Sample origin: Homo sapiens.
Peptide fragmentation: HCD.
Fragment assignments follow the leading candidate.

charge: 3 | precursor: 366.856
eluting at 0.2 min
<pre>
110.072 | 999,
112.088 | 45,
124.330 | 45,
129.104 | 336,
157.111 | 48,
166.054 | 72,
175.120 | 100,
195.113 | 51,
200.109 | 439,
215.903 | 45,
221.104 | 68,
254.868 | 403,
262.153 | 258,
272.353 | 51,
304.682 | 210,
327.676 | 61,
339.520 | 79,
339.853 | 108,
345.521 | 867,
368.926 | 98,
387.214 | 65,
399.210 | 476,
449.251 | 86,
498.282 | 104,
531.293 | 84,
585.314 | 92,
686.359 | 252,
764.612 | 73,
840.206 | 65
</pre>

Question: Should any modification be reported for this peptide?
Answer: Yes, the following: oxidation on M2.

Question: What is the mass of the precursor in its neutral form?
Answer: 1097.546 Da; that is (m/z − 1.00728) times 3.

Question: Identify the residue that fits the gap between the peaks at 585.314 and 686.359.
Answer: The gap is 101.045, which matches threonine (T), residue mass 101.048.

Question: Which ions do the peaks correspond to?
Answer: 110.07 H immonium, 112.09 R-17 immonium, 157.11 y1-18, 175.12 y1, 200.11 y3(2+), 221.10 b2-64, 262.15 y2, 345.52 precursor-64(3+), 399.21 y3, 498.28 y4, 585.31 y5, 686.36 y6

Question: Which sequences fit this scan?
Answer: HM[+15.9949]KTSVHSR, 99%

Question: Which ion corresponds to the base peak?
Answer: For m/z 110.072, the assignment is H immonium: the immonium ion of histidine.

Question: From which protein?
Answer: UDP-glucose:glycoprotein glucosyltransferase 2 (UGGT2, Q9NYU1), residues 764 to 772.

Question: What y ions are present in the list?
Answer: y1, y2, y3, y4, y5 and y6.